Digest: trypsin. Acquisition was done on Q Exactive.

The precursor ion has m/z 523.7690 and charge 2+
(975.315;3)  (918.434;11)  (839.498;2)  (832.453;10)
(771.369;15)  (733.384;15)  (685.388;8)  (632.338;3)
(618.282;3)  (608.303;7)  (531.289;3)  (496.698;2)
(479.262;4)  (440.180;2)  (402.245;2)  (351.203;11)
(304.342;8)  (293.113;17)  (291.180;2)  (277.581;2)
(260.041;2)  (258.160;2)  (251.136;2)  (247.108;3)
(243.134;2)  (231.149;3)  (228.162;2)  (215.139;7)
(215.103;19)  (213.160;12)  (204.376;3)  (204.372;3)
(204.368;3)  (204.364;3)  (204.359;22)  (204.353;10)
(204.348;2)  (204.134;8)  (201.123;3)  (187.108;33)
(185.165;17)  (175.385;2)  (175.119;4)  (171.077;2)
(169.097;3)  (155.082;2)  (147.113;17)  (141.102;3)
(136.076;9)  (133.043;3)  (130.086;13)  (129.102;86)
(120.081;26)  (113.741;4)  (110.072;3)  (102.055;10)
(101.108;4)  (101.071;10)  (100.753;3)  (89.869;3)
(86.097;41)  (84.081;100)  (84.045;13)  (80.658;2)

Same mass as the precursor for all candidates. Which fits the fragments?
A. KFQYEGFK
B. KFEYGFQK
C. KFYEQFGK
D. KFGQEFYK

C, KFYEQFGK. Number of matched b and y ions: 4 for A, 4 for B, 7 for C and 3 for D.

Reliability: confident, 99%
Peak identities:
- immonium E-H2O, 84.045
- immonium K-NH3, 84.081
- immonium Q, 101.071
- a1, 101.108
- immonium E, 102.055
- immonium F, 120.081
- y1-H2O, 129.102
- y1-NH3, 130.086
- immonium Y, 136.076
- y1, 147.113
- y2-NH3, 187.108
- y2, 204.134
- b2-H2O, 258.160
- y3, 351.203
- internal-FYE, 440.180
- y4, 479.262
- y5, 608.303
- y6, 771.369
- y7, 918.434
Likely co-fragmented peptide: DVVTTEGGLR (2+, m/z 523.78): y1 175.119, b2 215.103, y4 402.245, y5 531.289, y6 632.338, y7 733.384, y8 832.453